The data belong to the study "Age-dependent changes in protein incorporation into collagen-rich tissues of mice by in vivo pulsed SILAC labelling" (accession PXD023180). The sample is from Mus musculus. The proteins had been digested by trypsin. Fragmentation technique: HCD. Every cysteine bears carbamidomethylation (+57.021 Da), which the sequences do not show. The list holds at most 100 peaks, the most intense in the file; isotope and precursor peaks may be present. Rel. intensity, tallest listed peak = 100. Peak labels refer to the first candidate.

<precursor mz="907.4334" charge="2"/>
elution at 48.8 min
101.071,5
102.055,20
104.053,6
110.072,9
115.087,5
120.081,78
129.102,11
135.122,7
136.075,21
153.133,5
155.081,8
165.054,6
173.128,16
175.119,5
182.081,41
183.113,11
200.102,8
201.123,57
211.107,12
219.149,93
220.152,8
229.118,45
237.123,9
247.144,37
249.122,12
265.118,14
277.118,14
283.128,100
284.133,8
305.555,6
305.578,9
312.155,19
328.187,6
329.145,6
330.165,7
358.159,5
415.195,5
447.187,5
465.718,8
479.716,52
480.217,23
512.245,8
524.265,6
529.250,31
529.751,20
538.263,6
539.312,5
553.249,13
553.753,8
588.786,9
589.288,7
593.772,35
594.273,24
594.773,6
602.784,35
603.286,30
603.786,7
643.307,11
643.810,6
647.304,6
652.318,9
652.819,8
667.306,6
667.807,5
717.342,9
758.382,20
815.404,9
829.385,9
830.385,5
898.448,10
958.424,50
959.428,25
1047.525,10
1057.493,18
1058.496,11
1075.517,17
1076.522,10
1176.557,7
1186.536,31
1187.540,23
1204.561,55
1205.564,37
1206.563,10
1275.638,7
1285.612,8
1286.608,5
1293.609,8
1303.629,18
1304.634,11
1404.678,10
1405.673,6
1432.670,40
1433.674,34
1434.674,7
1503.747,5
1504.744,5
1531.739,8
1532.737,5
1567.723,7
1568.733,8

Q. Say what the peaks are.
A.
182.08,y1
283.13,y2
1567.72,y13
247.14,b2
758.38,b6
815.40,b7
1075.52,b9
538.26,b9++
1204.56,b10
602.78,b10++
1303.63,b11
652.32,b11++
1432.67,b12
1531.74,b13
265.12,y2-H2O
1285.61,b11-H2O
643.31,b11-H2O++
219.15,a2
1047.53,a9
1275.64,a11
1404.68,a12
1503.75,a13
155.08,GP internal
173.13,VT-CO internal
183.11,VT-H2O internal
201.12,VT internal
211.11,EV-H2O internal
229.12,EV internal
312.16,EVT-H2O internal
328.19,VEV internal
330.17,EVT internal
358.16,EVE internal
415.20,REE internal
447.19,EGPY internal
512.25,PREE internal
717.34,PYEVEV internal
102.06,immonium E
120.08,immonium F
136.08,immonium Y
220.15,a2 isotope
284.13,y2 isotope
603.29,b10++ isotope
603.79,b10++ 2nd isotope
643.81,b11-H2O++ isotope
652.82,b11++ isotope
1076.52,b9 isotope
1205.56,b10 isotope
1206.56,b10 2nd isotope
1286.61,b11-H2O isotope
1304.63,b11 isotope
1405.67,a12 isotope
1433.67,b12 isotope
1434.67,b12 2nd isotope
1504.74,a13 isotope
1532.74,b13 isotope
1568.73,y13 isotope

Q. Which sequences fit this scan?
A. FVPREEGPYEVEVTY
Estimated confidence: 99%